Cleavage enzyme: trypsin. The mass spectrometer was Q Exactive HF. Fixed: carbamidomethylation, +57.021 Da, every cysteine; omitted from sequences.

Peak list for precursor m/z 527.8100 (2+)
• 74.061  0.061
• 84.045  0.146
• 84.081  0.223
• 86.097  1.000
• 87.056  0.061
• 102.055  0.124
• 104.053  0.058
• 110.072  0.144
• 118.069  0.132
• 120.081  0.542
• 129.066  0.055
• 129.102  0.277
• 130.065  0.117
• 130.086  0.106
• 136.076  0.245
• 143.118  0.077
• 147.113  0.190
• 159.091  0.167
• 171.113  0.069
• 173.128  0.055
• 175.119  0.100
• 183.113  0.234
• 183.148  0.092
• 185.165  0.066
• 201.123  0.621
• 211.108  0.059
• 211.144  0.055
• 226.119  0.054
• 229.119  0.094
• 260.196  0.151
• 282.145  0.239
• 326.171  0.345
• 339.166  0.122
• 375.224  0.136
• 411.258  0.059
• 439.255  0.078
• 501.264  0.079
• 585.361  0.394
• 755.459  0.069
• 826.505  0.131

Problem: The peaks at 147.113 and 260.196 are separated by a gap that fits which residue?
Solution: The spacing comes out at 113.083. That corresponds to leucine or isoleucine (L/I), residue mass 113.084.

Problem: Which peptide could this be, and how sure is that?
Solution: EVAGLPIDLK
Match confidence: almost certain

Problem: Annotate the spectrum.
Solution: 84.045 is imm E-H2O; 84.081 is imm K-NH3; 86.097 is imm L/I; 102.055 is a1; 129.066 is AG internal; 129.102 is y1-H2O; 130.086 is y1-NH3; 143.118 is VA-CO internal; 147.113 is y1; 171.113 is VA internal; 183.148 is LP-CO internal; 201.123 is a2; 211.108 is b2-H2O; 211.144 is LP internal; 229.119 is b2; 260.196 is y2; 282.145 is b3-H2O; 326.171 is PID internal; 339.166 is b4-H2O; 375.224 is y3; 439.255 is LPID internal; 585.361 is y5; 826.505 is y8

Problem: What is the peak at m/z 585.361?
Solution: The peak at m/z 585.361 is y5: the last 5 residues (PIDLK), charge 1+.